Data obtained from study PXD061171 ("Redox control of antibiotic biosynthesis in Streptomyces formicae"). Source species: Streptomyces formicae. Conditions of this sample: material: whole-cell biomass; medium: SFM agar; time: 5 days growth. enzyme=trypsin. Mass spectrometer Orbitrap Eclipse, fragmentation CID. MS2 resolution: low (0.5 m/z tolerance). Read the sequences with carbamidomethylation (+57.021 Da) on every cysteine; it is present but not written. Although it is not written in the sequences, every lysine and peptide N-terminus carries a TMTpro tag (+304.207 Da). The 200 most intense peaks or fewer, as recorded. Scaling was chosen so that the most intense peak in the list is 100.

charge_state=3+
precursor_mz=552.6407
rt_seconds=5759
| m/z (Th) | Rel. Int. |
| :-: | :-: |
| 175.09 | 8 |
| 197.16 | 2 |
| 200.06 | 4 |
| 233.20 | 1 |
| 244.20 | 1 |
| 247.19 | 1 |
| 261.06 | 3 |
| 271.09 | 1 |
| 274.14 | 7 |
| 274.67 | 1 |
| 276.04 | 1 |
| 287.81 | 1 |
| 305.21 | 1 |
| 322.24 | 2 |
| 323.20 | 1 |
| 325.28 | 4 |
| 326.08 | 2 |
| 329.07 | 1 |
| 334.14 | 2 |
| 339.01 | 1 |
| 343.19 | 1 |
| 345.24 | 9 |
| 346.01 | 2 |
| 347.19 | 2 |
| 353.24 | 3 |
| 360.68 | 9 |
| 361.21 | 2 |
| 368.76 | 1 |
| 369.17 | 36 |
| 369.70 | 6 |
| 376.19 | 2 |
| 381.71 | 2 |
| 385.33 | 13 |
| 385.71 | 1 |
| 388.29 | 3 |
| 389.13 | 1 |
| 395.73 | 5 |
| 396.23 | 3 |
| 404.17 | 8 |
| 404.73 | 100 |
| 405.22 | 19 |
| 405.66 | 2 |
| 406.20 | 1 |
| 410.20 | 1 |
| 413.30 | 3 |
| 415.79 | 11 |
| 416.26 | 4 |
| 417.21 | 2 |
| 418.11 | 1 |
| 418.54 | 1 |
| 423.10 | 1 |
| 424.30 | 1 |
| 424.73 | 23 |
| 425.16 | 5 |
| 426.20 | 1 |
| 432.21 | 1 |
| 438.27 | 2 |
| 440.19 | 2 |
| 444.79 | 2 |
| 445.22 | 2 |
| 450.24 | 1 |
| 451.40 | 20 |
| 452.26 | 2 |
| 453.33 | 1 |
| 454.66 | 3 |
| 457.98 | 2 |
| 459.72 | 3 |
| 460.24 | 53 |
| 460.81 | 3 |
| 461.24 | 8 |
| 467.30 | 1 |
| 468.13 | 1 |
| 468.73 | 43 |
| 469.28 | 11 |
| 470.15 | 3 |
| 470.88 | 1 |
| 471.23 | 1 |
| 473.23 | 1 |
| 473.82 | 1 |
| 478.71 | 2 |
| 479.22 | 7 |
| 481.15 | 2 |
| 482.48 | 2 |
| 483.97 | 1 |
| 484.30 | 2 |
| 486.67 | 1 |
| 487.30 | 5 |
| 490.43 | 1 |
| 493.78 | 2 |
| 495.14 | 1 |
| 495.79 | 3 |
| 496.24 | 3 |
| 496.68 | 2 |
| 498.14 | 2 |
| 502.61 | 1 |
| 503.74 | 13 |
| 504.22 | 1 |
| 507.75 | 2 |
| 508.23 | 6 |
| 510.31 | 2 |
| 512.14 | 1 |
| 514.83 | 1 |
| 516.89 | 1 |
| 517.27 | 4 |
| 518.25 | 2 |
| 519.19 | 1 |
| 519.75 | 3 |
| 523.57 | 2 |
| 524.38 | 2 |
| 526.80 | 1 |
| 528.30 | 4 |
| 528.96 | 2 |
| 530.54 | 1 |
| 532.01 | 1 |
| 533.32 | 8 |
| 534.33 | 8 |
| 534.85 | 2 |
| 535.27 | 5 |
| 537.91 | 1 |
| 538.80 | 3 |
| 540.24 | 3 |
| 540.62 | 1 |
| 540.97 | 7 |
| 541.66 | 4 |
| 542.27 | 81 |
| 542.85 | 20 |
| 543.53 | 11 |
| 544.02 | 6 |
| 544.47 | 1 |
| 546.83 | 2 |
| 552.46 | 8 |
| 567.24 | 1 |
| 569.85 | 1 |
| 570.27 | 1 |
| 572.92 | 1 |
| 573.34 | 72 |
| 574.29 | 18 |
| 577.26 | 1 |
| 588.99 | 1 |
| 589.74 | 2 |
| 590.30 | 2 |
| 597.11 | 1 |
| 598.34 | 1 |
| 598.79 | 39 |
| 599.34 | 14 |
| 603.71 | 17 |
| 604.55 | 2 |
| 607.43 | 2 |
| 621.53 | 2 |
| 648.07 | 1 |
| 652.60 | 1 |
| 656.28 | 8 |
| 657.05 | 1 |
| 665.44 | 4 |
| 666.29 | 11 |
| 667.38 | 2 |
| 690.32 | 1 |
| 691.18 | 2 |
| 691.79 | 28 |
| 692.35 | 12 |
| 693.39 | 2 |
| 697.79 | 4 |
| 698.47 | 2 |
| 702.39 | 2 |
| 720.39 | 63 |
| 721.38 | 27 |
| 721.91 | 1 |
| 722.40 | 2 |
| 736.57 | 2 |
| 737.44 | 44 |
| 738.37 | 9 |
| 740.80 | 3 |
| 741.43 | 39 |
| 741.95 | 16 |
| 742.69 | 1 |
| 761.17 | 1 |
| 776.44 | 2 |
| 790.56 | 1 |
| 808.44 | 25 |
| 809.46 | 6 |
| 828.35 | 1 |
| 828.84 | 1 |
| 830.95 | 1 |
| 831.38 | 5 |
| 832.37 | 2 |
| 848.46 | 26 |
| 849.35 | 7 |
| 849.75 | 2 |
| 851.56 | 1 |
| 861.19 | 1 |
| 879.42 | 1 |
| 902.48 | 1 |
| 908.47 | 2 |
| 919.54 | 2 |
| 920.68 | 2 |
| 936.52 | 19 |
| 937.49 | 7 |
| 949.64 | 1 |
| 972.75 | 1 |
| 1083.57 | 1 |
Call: VFDAAQFIDAVR (firm, 99%)
Error: -0.0 ppm | Matched intensity: 64% | Protein: Putative two-component system response regulator (KY5_2211, A0A291Q682) | Organism: Streptomyces formicae | Stretches of unproven order: F2-D3
Annotated peaks: 404.73 b5²⁺, 542.27 b7²⁺, 573.34 y5, 720.39 y6, 460.24 y4, 737.44 b4, 468.73 b6²⁺, 741.43 b11²⁺, 598.79 b8²⁺, 369.17 b4²⁺, 691.79 b10²⁺, 721.38 y6 iso1, 848.46 y7, 808.44 b5, 424.73 y7²⁺, 451.40 y8-H2O²⁺, 936.52 b6, 574.29 y5 iso1, 415.79 y7-H2O²⁺, 666.29 b3, 738.37 b4 iso1, 345.24 y3, 360.68 y6²⁺, 656.28 b9²⁺, 175.09 y1, 404.17 b1, 849.35 y7 iso1, 274.14 y2, 937.49 b6 iso1, 809.46 b5 iso1, 495.79 y9²⁺, 667.38 b3 iso1